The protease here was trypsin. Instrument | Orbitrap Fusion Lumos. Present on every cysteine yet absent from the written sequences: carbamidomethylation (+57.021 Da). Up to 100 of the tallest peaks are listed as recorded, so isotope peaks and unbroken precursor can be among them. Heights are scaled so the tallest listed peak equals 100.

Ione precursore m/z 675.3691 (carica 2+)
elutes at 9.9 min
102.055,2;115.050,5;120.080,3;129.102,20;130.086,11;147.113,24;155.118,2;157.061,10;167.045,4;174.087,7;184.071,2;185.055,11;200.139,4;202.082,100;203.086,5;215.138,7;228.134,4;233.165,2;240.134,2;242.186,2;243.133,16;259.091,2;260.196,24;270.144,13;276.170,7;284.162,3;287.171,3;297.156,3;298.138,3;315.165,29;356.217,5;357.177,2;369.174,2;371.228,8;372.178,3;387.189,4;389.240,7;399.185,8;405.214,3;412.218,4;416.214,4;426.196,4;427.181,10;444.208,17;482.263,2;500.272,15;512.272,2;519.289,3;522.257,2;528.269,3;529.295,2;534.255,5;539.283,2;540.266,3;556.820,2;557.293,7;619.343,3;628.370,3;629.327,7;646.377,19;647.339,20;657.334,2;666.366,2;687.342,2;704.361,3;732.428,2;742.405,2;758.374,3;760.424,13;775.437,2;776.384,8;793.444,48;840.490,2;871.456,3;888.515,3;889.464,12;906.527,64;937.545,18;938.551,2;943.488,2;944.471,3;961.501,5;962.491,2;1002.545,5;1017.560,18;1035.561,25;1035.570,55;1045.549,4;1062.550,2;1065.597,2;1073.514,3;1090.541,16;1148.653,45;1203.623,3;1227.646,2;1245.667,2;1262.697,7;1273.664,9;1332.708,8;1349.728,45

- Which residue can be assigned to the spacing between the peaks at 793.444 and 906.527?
  Taking the difference yields 113.083, in agreement with leucine or isoleucine (L/I), residue mass 113.084.

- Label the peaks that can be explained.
  147.113	y1+ +K
260.196	y2+ +L
389.240	y3+ +E
646.377	y5+ +KE
793.444	y6+ +F
906.527	y7+ +L
1035.570	y8+ +E
1148.653	y9+ +L
1262.697	y10+ +N
202.082	b2+ +SN
315.165	b3+ +L
444.208	b4+ +E
557.293	b5+ +L
704.361	b6+ +F
961.501	b8+ +KE
1090.541	b9+ +E
1203.623	b10+ +L
129.102	y1-H2O+
130.086	y1-NH3+
242.186	y2-H2O+
371.228	y3-H2O+
500.272	y4-H2O+
628.370	y5-H2O+
775.437	y6-H2O+
888.515	y7-H2O+
1017.560	y8-H2O+
1245.667	y10-NH3+
184.071	b2-H2O+
185.055	b2-NH3+
297.156	b3-H2O+
298.138	b3-NH3+
426.196	b4-H2O+
427.181	b4-NH3+
539.283	b5-H2O+
540.266	b5-NH3+
943.488	b8-H2O+
944.471	b8-NH3+
1073.514	b9-NH3+
174.087	a2+
287.171	a3+
416.214	a4+
529.295	a5+
1062.550	a9+
666.366	precursor-H2O++
1349.728	precursor+
200.139	int NL-CO
215.138	int LE-CO
228.134	int NL
243.133	int LE
259.091	int EE
276.170	int FK
356.217	int LEL
357.177	int NLE
369.174	int KEE-H2O
372.178	int EEL
387.189	int KEE
405.214	int FKE
534.255	int FKEE
102.055	imm E
120.080	imm F
203.086	b2+ isotope

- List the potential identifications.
  SNLELFKEELK [secure]

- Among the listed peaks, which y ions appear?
  y1, y2, y3, y5, y6, y7, y8, y9 and y10.

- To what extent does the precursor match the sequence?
  We calculate m/z 675.3692, so the error is -0.1 ppm.

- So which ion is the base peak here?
  m/z 202.082 is identified as b2+, representing the first 2 residues (SN), charge 1+.

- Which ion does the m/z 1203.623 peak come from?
  The m/z 1203.623 peak is b10+, meaning the first 10 residues (SNLELFKEEL), charge 1+.